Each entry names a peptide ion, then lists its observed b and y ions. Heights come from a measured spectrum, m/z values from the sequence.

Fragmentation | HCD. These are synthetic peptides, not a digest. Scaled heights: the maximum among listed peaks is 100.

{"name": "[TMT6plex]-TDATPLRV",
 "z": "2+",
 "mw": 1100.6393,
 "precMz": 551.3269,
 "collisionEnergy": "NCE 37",
 "peak_mz": [118.086,274.187,331.218,446.245,484.324,492.787,517.282,585.372,618.330,656.409,715.382,771.436,828.466],
 "I": [3,5,14,88,16,50,32,8,100,66,3,11,22],
 "label": ["y1","y2","b1","b2","y4","b7 2+","b3","y5","b4","y6","b5","y7","b6"]}

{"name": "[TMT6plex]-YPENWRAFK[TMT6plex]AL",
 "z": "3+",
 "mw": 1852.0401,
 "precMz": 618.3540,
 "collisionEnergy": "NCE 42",
 "peak_mz": [132.102,203.139,393.234,467.805,490.286,538.280,560.397,560.845,573.798,617.867,619.329,682.388,707.465,730.914,733.372,778.502,919.451,1460.821],
 "I": [4,3,100,3,3,10,23,5,2,15,28,2,17,50,37,32,6,3],
 "label": ["y1","y2","b1","y6 2+","b2","b6 2+","y3","y7 2+","b7 2+","y8 2+","b3","y9 2+","y4","y10 2+","b4","y5","b5","y10"]}

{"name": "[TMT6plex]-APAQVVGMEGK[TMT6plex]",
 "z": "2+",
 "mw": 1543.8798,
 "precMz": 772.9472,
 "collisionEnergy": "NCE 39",
 "peak_mz": [301.207,376.276,398.260,425.239,433.297,469.297,562.340,597.356,622.847,693.380,696.424,750.402,795.493,849.470,852.514,948.539,983.555,1076.597,1112.597,1147.634,1244.687],
 "I": [100,18,7,1,48,16,22,42,2,13,25,56,12,35,8,12,3,4,4,3,18],
 "label": ["b1","y1","b2","y6 2+","y2","b3","y3","b4","y10 2+","y4","b5","y5","b6","y6","b7","y7","b8","y8","b9","y9","y10"]}

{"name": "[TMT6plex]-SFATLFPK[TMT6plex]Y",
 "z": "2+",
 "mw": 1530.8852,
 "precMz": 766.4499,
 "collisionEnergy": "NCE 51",
 "peak_mz": [317.202,464.271,535.308,539.339,608.352,636.355,749.440,783.460],
 "I": [84,76,100,15,31,77,7,4],
 "label": ["b1","b2","b3","y2","y8 2+","b4","b5","y4"]}

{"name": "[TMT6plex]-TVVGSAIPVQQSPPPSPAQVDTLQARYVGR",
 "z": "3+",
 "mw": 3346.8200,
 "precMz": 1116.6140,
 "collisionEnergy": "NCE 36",
 "peak_mz": [175.119,232.140,331.218,430.286,494.272,529.355,532.304,586.376,589.817,639.352,673.408,744.445,787.426,857.529,879.468,927.995,976.521,1020.037,1053.651,1063.601,1084.066,1148.096,1178.628,1181.709,1246.156,1302.698,1309.768,1338.217,1381.733,1396.800,1410.244,1509.317,1573.844,1587.361,1952.035],
 "I": [8,3,20,22,7,18,64,7,2,2,14,55,12,100,6,19,62,11,11,19,9,3,3,8,41,6,7,3,6,11,15,9,3,2,3],
 "label": ["y1","y2","b1","b2","y4","b3","y9 2+","b4","y10 2+","y11 2+","b5","b6","y14 2+","b7","y16 2+","y17 2+","y18 2+","y19 2+","b9","y9","y20 2+","y21 2+","y10","b10","y23 2+","y24 2+","b11","y25 2+","y26 2+","b12","y27 2+","b27 2+","y14","b29 2+","y18"]}

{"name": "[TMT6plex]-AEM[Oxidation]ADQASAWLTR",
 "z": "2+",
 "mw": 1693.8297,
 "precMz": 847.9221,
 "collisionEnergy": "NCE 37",
 "peak_mz": [175.119,276.167,301.207,389.251,430.250,575.330,577.285,646.367,733.399,763.349,804.436,932.495,1047.522,1049.477,1118.559,1120.514,1265.594,1394.637,1520.725],
 "I": [49,12,43,14,63,9,7,12,6,16,18,100,22,7,33,9,7,9,8],
 "label": ["y1","y2","b1","y3","b2","y4","b3","y5","y6","b5","y7","y8","y9","b8","y10","b9","y11","y12","b12"]}

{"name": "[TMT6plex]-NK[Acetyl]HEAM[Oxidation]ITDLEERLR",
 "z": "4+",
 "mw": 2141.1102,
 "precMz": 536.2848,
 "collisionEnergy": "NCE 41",
 "peak_mz": [175.119,222.656,287.177,288.203,326.192,344.213,351.698,390.714,408.240,426.232,444.304,465.754,499.750,514.319,516.278,572.820,651.378,664.329,702.389,780.420,815.473,851.457,1031.548],
 "I": [30,11,48,11,63,24,3,74,100,41,8,18,27,73,26,22,22,4,4,6,6,3,5],
 "label": ["y1","y3 2+","y4 2+","y2","b3 2+","b1","y5 2+","b4 2+","y6 2+","b5 2+","y3","y7 2+","b6 2+","b2","y8 2+","y9 2+","b3","b9 2+","y5","b4","y6","b5","y8"]}

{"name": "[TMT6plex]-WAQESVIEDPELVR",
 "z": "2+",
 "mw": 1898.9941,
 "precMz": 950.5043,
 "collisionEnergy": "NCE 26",
 "peak_mz": [175.119,387.271,416.250,487.287,613.367,615.345,728.394,744.388,831.420,857.436,930.488,970.520,1043.572,1069.589,1156.621,1172.615,1285.663,1287.642,1413.722,1484.759,1513.737],
 "I": [6,4,8,5,100,4,4,6,3,2,6,2,4,1,3,4,2,49,2,3,1],
 "label": ["y1","y3","b1","b2","y5","b3","y6","b4","b5","y7","b6","y8","b7","y9","y10","b8","y11","b9","y12","y13","b11"]}

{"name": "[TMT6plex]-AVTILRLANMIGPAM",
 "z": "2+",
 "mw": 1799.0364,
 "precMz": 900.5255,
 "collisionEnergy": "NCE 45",
 "peak_mz": [150.058,221.095,301.207,318.148,375.170,400.276,501.323,534.361,591.382,614.407,656.902,727.492,883.593,1181.757,1400.775],
 "I": [11,15,87,22,9,53,75,3,29,100,6,36,6,7,3],
 "label": ["y1","y2","b1","y3","y4","b2","b3","b8 2+","b9 2+","b4","b10 2+","b5","b6","b9","y13"]}

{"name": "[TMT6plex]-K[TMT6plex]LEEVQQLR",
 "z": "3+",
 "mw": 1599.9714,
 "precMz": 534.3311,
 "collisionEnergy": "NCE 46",
 "peak_mz": [175.119,288.203,294.218,350.760,415.281,416.262,479.802,529.337,544.320,587.428,593.366,643.389,772.431,829.555,901.474,958.597,1014.558,1057.666],
 "I": [72,10,18,11,48,8,100,23,9,4,17,23,18,4,11,12,18,5],
 "label": ["y1","y2","b1 2+","b2 2+","b3 2+","y3","b4 2+","b5 2+","y4","b1","b6 2+","y5","y6","b3","y7","b4","y8","b5"]}

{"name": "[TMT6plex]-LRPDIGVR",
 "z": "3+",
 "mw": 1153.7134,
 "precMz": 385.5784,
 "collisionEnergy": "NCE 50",
 "peak_mz": [175.119,250.181,274.187,331.209,343.254,356.221,444.293,559.320,656.373,711.435],
 "I": [100,7,5,26,30,34,40,9,5,2],
 "label": ["y1","b2 2+","y2","y3","b1","b4 2+","y4","y5","y6","b4"]}